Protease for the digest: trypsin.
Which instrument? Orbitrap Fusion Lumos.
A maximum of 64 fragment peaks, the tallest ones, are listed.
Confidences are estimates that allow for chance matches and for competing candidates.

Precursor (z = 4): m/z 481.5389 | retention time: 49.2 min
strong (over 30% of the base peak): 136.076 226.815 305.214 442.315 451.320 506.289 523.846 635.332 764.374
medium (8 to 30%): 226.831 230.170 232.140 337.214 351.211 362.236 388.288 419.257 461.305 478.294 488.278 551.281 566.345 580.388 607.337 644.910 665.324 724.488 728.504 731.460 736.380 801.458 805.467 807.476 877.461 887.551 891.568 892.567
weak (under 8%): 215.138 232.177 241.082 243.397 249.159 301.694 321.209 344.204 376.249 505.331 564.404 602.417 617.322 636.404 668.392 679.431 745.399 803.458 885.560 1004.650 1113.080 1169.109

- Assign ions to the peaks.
    451.320 y1
  442.315 y2²⁺
  523.846 y3²⁺
  580.388 y4²⁺
  644.910 y5²⁺
  362.236 b1
  419.257 b2
  506.289 b3
  635.332 b4
  764.374 b5
  877.461 b6
  488.278 b3-H2O
  617.322 b4-H2O
  478.294 a3
  607.337 a4
  736.380 a5
  136.076 immonium Y
  305.214 whole tag

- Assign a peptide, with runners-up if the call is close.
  {"(+304.21)-GGSEELYK(+304.21)K(+304.21)": "99%"}